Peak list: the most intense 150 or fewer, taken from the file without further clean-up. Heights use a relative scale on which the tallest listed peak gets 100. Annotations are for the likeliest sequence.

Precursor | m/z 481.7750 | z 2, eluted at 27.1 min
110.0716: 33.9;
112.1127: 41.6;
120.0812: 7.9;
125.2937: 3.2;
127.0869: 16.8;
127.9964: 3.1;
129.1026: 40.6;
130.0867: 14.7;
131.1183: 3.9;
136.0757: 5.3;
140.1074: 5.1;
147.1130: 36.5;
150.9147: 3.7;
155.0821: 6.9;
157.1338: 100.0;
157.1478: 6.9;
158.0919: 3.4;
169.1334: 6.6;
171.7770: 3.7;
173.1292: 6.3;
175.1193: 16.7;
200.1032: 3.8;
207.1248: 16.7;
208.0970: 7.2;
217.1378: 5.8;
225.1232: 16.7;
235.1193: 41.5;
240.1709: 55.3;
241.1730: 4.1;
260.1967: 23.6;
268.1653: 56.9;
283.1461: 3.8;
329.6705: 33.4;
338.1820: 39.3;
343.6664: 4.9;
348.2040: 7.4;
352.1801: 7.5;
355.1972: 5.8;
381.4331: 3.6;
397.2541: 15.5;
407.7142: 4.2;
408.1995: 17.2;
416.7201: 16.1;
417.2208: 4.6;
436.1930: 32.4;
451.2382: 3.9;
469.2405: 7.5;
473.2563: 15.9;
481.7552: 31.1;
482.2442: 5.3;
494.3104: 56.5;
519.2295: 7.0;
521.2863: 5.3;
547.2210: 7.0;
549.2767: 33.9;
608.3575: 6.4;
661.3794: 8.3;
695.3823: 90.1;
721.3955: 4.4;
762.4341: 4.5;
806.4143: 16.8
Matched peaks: y1 +K 147.11, y2 +L 260.20, y3 +H 397.25, y4 +P 494.31, y5 +N 608.36, y6 +S 695.38, b1 +(+26.02)-L 140.11, b2 +Q 268.17, b3 +S 355.20, b4 +N 469.24, b6^2+ +PH 352.18, y1-H2O 129.10, y1-NH3 130.09, y7-NH3 806.41, b6-NH3^2+ 343.67, a1 112.11, a2 240.17, prec-NH3^2+ 473.26, internal PH-CO 207.12, internal PH 235.12, internal PHL 348.20, internal SNPH 436.19, imm. H 110.07, a2 isotope 241.17
ID: (+26.02)-LQSNPHLK, probability 90%
Modified residues: an acetaldehyde adduct on the N-terminus | Theoretical neutral mass: 961.5345 Da | Share of listed intensity explained: 58% | Cleavages seen: 7 of 7 | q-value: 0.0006 | Source protein: Aminoacylase-1 (ACY1, Q03154) | Protein's organism: Homo sapiens | Measured neutral mass: 961.535 Da

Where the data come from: Sample source (organism): Homo sapiens. Sample details: run type: fraction series; material: kidney cortex biopsy, pooled; fraction: gel slice 15. The digest was prepared with trypsin. Spectra were acquired on Q Exactive HF.